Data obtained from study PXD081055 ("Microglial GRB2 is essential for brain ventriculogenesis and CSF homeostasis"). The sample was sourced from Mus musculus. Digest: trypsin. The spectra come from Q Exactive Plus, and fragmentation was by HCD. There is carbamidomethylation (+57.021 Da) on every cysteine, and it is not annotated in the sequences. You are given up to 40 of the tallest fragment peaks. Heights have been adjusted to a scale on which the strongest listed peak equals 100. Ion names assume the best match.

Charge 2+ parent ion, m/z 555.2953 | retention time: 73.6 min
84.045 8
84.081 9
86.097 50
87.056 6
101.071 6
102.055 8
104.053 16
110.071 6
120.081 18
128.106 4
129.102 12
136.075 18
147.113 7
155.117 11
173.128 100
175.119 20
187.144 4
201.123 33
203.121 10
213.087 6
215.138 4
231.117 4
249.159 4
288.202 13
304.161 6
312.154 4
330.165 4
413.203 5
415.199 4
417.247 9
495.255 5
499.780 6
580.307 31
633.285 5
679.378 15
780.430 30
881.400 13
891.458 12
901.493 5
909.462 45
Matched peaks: 175.119 y1+ +R, 304.161 y2+ +E, 417.247 y3+ +L, 580.307 y4+ +Y, 679.378 y5+ +V, 780.430 y6+ +T, 909.462 y7+ +E, 201.123 b2+ +SL, 330.165 b3+ +E, 891.458 y7-H2O+, 312.154 b3-H2O+, 413.203 b4-H2O+, 173.128 a2+, 84.045 immonium E-H2O, 86.097 immonium L/I, 102.055 immonium E, 136.075 immonium Y
Proposed peptide: SLETVYLER
P(correct): 0.99
Other contenders: none in contention
PTMs: none; Mass error: -0.4 ppm; Matched intensity: 69%; Cleavages seen: 7 of 8; Organism: Mus musculus; Neutral mass: 1108.576 Da; Stretches of unproven order: S1-L2